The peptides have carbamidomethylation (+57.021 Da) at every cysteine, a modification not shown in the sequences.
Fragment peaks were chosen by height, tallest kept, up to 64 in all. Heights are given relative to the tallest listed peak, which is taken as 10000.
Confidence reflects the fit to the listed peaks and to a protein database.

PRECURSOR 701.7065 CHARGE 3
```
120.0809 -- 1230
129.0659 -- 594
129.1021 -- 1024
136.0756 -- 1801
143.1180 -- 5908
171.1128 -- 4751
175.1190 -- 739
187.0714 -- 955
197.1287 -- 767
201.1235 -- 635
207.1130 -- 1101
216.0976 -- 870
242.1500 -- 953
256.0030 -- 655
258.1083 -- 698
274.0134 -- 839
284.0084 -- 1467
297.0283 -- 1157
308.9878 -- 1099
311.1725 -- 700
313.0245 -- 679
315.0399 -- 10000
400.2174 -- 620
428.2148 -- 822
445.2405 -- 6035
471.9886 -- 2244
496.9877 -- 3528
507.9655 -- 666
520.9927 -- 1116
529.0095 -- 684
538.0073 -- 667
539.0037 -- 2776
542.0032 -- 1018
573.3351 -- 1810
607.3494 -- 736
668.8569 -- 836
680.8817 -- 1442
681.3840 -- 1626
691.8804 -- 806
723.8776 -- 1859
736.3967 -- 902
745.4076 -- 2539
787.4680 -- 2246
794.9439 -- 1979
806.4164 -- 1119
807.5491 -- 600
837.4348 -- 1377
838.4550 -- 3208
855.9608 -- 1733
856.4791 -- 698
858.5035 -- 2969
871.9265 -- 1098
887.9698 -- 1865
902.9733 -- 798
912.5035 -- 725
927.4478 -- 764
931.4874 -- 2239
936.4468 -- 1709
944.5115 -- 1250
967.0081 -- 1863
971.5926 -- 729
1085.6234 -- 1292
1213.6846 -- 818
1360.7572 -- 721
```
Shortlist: {"GLAGESVEFQNLATLKPSNK": "confident"}
PTMs: none | Monoisotopic mass: 2102.1008 Da | Precursor error: -1.5 ppm | Matched intensity: 50% | Backbone bonds with an ion: 14 of 19 | Source protein: DNA-directed RNA polymerase II subunit RPB1 (POLR2A, P24928) | Residues: 895-914 | Neutral mass: 2102.098 Da
Fragment matches: y4 (445.24); a2 (143.12); b2 (171.11); y15(2+) (838.46); y8 (858.50); y13(2+) (745.41); y7 (787.47); y17(2+) (931.49); y14(2+) (794.94); y18(2+) (967.01); y5 (573.34); y12(2+)+i (681.38); y12(2+) (680.88); y10 (1085.62); Imm-F (120.08); y1-H2O (129.10); internal GE (187.07); b3 (242.15); y13-H2O(2+) (736.40); b5 (428.21); y11 (1213.68); y16(2+) (902.97); y11(2+) (607.35); y9 (971.59); y12 (1360.76); internal AGE (258.11); a5 (400.22); internal AG (129.07)

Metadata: The biological material was derived from Homo sapiens. Fragmentation = HCD.